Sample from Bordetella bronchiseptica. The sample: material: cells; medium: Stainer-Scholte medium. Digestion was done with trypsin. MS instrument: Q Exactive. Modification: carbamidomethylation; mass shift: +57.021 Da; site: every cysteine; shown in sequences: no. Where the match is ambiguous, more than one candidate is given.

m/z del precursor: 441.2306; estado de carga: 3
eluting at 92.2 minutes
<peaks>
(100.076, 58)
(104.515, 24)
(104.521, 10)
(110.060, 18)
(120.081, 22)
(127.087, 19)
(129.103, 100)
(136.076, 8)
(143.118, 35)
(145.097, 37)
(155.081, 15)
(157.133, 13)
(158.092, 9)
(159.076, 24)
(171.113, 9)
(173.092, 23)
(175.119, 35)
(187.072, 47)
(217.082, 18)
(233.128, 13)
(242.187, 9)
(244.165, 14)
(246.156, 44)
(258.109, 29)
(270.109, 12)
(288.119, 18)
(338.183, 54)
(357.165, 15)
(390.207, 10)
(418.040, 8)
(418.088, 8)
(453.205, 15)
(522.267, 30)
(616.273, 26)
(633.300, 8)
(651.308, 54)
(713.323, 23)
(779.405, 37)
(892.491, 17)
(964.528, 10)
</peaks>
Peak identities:
y1 175.119
y2 246.156
y4 522.267
y5 651.308
y6 779.405
y6(2+) 390.207
y7 892.491
b2 173.092
b3 288.119
y1-NH3 158.092
y5-H2O 633.300
b2-H2O 155.081
b3-H2O 270.109
a2 145.097
DAA internal 258.109
imm. F 120.081
Call: ATDAALKEFEAR, secure
Modified residues: none; Elemental formula: C57H92N16O20; Calculated monoisotopic mass: 1320.6674 Da; Mass error: +2.0 ppm; Explained intensity: 41%; Bonds covered: 8 of 11; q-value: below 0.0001; Organism: Bordetella bronchiseptica; Measured neutral mass: 1320.670 Da; Stretches of unproven order: A1-T2, F9-E10